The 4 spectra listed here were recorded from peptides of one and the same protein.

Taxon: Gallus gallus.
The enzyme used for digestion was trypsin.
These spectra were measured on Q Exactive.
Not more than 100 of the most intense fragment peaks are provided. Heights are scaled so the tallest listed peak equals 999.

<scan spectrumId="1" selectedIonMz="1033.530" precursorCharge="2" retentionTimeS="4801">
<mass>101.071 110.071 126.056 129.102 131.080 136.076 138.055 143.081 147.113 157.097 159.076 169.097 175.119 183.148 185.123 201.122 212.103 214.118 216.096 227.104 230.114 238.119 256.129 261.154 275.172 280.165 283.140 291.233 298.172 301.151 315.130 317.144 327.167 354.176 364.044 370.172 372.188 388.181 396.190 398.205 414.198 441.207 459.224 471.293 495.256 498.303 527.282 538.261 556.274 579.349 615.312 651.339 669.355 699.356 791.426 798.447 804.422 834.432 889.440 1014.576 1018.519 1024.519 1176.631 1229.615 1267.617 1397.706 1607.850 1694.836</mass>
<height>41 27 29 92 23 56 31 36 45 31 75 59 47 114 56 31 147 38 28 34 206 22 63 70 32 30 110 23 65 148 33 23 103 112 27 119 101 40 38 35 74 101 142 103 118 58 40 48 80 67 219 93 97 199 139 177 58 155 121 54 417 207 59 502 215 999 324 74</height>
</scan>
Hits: {"SAAAASPIPAPNPSPEIAYNK": "secure"}
Fragment matches: 129.102 y1-H2O | 131.080 a2 | 136.076 imm(Y) | 143.081 internal-AA | 147.113 y1 | 159.076 b2 | 169.097 internal-PA | 212.103 b3-H2O | 214.118 internal-AAA | 227.104 internal-PE | 230.114 b3 | 238.119 internal-ASP-H2O | 256.129 internal-ASP | 261.154 y2 | 283.140 b4-H2O | 301.151 b4 | 327.167 internal-AASP | 354.176 b5-H2O | 372.188 b5 | 396.190 internal-PNPS | 441.207 b6-H2O | 459.224 b6 | 495.256 y4 | 538.261 b7-H2O | 556.274 b7 | 615.312 y11++ | 651.339 b8-H2O | 669.355 b8 | 699.356 y13++ | 804.422 y15++ | 834.432 y7 | 1018.519 y9 | 1024.519 parent-H2O++ | 1229.615 y11 | 1397.706 y13 | 1607.850 y15

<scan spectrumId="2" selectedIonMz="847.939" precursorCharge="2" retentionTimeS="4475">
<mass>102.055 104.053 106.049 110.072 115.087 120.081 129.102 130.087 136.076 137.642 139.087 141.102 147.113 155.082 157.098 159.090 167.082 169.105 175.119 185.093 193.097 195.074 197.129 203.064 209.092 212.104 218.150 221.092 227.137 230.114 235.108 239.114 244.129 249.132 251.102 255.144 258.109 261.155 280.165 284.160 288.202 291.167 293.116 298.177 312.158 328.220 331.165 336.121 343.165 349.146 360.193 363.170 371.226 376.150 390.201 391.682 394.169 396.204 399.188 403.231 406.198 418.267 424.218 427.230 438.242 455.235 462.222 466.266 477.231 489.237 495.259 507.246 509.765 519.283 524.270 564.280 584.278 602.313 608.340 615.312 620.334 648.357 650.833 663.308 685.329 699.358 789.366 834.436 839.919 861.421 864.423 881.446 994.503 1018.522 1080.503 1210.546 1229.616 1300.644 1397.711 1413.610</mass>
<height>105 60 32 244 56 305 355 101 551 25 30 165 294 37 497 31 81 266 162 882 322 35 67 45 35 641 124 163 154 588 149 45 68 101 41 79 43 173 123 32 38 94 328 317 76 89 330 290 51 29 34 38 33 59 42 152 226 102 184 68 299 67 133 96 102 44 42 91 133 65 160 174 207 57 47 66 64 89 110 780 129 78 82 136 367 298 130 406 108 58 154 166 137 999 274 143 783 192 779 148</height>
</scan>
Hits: {"SPIPAPNPSPEIAYNK": "secure"}
Fragment matches: 102.055 imm(E) | 129.102 y1-H2O | 130.087 y1-NH3 | 136.076 imm(Y) | 147.113 y1 | 157.098 a2 | 167.082 b2-H2O | 185.093 b2 | 212.104 internal-PN | 235.108 internal-AY | 244.129 y2-NH3 | 261.155 y2 | 280.165 b3-H2O | 298.177 b3 | 424.218 y3 | 466.266 b5 | 495.259 y4 | 509.765 y9++ | 524.270 internal-PSPEI | 564.280 internal-PAPNPS | 608.340 y5 | 615.312 y11++ | 650.833 y12++ | 699.358 y13++ | 834.436 y7 | 1018.522 y9 | 1229.616 y11 | 1300.644 y12 | 1397.711 y13

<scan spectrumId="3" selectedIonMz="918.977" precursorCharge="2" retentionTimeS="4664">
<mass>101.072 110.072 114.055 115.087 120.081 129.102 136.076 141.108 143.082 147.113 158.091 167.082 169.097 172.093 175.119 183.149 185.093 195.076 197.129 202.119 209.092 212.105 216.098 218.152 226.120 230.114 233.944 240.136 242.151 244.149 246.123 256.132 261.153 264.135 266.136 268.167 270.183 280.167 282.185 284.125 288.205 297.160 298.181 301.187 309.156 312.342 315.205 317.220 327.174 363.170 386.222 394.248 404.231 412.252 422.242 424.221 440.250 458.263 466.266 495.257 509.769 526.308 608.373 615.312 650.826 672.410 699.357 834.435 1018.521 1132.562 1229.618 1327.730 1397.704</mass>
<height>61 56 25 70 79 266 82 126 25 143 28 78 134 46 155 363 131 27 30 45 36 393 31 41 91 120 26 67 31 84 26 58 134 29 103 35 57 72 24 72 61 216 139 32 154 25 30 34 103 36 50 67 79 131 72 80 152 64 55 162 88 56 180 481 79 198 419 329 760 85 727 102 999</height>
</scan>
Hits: {"AASPIPAPNPSPEIAYNK": "secure"}
Fragment matches: 115.087 a2 | 129.102 y1-H2O | 136.076 imm(Y) | 143.082 b2 | 147.113 y1 | 167.082 internal-SP-H2O | 169.097 internal-PA | 185.093 internal-SP | 202.119 a3 | 212.105 b3-H2O | 230.114 b3 | 256.132 internal-ASP | 261.153 y2 | 309.156 b4-H2O | 412.252 a5 | 422.242 b5-H2O | 424.221 y3 | 440.250 b5 | 495.257 y4 | 509.769 y9++ | 615.312 y11++ | 650.826 y12++ | 699.357 y13++ | 834.435 y7 | 1018.521 y9 | 1132.562 y10 | 1229.618 b13 | 1397.704 y13

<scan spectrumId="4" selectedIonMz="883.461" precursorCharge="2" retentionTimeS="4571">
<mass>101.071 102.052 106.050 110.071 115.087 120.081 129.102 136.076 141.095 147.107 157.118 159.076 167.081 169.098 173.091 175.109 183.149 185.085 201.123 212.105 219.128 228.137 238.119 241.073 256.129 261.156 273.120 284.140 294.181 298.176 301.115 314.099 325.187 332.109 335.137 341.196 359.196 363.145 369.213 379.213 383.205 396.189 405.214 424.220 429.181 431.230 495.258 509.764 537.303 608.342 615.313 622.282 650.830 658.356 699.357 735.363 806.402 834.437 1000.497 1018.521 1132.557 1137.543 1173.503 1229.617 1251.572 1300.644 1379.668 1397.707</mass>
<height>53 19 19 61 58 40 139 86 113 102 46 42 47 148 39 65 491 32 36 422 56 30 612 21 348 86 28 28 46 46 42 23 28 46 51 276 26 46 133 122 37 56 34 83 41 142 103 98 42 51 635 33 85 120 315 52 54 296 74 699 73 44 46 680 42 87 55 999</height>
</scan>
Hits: {"ASPIPAPNPSPEIAYNK": "secure"}
Fragment matches: 129.102 y1-H2O | 136.076 imm(Y) | 159.076 b2 | 169.098 internal-PA | 212.105 internal-PN | 228.137 a3 | 238.119 b3-H2O | 256.129 b3 | 261.156 y2 | 298.176 internal-SPI | 369.213 b4 | 396.189 internal-PNPS | 424.220 y3 | 495.258 y4 | 509.764 y9++ | 537.303 b6 | 608.342 y5 | 615.313 y11++ | 622.282 internal-PNPSPE | 650.830 y12++ | 699.357 y13++ | 834.437 y7 | 1018.521 y9 | 1132.557 y10 | 1229.617 y11 | 1300.644 y12 | 1397.707 y13

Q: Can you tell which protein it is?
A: aldehyde dehydrogenase (NAD(+)) (ALDH2, A0A8V1ABW8).

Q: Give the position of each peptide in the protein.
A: SAAAASPIPAPNPSPEIAYNK (86-106), AASPIPAPNPSPEIAYNK (89-106), ASPIPAPNPSPEIAYNK (90-106), SPIPAPNPSPEIAYNK (91-106).

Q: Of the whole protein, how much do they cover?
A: Coverage = 21/585 residues = 4%.